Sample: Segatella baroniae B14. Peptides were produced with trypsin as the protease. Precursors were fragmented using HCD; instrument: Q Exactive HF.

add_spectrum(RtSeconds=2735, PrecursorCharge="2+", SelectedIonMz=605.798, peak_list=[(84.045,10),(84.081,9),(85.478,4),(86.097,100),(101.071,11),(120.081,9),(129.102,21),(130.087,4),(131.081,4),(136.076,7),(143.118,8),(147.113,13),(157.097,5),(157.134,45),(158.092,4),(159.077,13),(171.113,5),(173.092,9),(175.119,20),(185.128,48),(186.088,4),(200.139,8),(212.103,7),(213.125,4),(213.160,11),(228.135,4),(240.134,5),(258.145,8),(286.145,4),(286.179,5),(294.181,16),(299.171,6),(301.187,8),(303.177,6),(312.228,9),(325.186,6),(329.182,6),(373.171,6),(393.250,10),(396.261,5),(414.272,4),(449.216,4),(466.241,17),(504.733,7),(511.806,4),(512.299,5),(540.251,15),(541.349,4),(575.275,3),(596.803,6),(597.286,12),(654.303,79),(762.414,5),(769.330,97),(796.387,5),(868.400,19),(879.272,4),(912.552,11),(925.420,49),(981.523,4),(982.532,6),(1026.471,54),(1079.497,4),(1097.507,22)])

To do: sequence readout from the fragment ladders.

Precursor neutral mass is 1209.581 Da (m/z 605.798, charge state 2+).

Reading from the C-terminal end, the y series starts at water plus a proton (19.018):
y1 175.119: +156.101 = R
y2 303.177: +128.058 = Q
y3 466.241: +163.064 = Y
y4 597.286: +131.045 = M
y5 654.303: +57.017 = G
y6 769.330: +115.027 = a gap consistent with D
y7 868.400: +99.070 = V
y8 925.420: +57.020 = G
y9 1026.471: +101.051 = T
y10 1097.507: +71.036 = A
Mass difference, last y ion to MH+: 113.08 = L/I

Here is the b series, read from the N-terminus and starting from a proton (1.007):
b2 185.128: +184.121 = a gap consistent with A + L/I
b3 286.179: +101.051 = T

Sequence with mass gaps: LATGV{115.027}GMYQR. L stands for leucine or isoleucine, which have the same mass.

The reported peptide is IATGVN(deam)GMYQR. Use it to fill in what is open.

N(deam) weighs 115.027, for the gap of 115.027.
The whole peptide comes to 1209.581 Da, against 1209.581 measured.

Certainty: near certain, 99%
Ion assignments: 175.119 (y1), 303.177 (y2), 466.241 (y3), 597.286 (y4), 654.303 (y5), 769.330 (y6), 868.400 (y7), 925.420 (y8), 1026.471 (y9), 1097.507 (y10), 185.128 (b2), 286.179 (b3), 158.092 (y1-NH3), 449.216 (y3-NH3), 504.733 (y9-H2O^2), 1079.497 (y10-H2O), 540.251 (y10-H2O^2), 325.186 (b4-H2O), 157.134 (a2), 129.102 (int GV-CO), 131.081 (int TG-CO), 157.097 (int GV), 159.077 (int TG), 173.092 (int AT), 240.134 (int TGV-H2O), 258.145 (int TGV), 329.182 (int ATGV), 373.171 (int TGVN(deam)), 84.045 (imm. Q-NH3), 86.097 (imm. L/I), 101.071 (imm. Q), 136.076 (imm. Y)